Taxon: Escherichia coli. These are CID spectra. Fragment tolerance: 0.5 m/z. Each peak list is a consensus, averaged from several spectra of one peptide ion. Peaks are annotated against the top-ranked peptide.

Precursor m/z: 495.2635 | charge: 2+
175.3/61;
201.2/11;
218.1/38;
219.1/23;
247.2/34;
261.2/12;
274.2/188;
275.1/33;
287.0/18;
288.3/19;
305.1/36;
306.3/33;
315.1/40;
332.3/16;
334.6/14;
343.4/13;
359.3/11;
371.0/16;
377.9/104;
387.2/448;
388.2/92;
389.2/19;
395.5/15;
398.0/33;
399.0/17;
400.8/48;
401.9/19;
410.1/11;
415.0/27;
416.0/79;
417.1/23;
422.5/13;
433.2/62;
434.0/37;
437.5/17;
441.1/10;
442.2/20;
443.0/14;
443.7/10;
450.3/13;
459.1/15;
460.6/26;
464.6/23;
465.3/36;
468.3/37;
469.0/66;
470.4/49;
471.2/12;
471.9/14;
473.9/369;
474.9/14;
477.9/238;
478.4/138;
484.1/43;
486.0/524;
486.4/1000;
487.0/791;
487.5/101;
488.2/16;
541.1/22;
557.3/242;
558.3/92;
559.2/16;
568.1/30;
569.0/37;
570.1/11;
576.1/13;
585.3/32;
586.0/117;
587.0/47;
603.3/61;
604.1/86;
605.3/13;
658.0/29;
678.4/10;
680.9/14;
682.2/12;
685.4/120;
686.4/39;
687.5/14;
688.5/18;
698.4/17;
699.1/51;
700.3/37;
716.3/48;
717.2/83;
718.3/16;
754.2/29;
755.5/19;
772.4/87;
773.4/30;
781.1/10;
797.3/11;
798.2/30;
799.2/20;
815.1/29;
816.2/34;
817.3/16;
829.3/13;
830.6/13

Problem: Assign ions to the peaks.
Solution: y1+ 175.3 | b2+ 218.1 | y2+ 274.2 | b3+ 305.1 | y7-H2O++ 377.9 | y3+ 387.2 | y3+ isotope 388.2 | b4+ 433.2 | y5+ 557.3 | y5+ isotope 558.3 | b6-H2O+ 585.3 | b6+ 603.3 | y6+ 685.4 | y6+ isotope 686.4 | b7+ 716.3 | y7+ 772.4 | y7+ isotope 773.4

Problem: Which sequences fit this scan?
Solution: C(cam)GSQAVIVR (confident, 99%)

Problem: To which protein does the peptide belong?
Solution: Phosphoenolpyruvate-protein phosphotransferase (ptsI, P08839), residues 324 to 332.

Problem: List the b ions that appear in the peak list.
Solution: b2, b3, b4, b6 and b7.

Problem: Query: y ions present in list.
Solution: y1, y2, y3, y5, y6 and y7.